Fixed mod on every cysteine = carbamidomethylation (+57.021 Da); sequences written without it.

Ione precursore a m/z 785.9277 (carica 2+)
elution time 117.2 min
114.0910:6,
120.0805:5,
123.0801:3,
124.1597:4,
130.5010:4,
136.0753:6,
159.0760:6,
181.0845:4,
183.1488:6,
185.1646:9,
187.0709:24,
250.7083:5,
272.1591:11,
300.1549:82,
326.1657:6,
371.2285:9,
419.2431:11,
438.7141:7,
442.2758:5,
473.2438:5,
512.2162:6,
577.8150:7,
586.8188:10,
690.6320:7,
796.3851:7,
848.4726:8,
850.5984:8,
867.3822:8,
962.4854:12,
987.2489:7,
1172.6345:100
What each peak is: a2 at 159.08, b2 at 187.07, a3 at 272.16, b3 at 300.15, y3 at 419.24, internal-LDML at 473.24, y10-H2O(2+) at 577.82, y10(2+) at 586.82, y10 at 1172.63
Candidate: GELVPLDTVLDMLR
Match probability: 0.90
PTMs: none
Formula: C69H119N17O22S
Explained intensity: 64%
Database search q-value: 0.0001
From protein: Adenylate kinase isoenzyme 1 (Ak1, Q9R0Y5)
Residues: 64-77
Protein's organism: Mus musculus
Neutral mass: 1569.841 Da
Order not fixed by the main ion series: G1-E2, P5-D11, M12-R14

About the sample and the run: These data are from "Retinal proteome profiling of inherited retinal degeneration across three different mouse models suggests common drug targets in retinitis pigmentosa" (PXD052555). Sample organism: Mus musculus. Digestion: trypsin. Fragmentation was carried out by HCD, with Q Exactive as the instrument.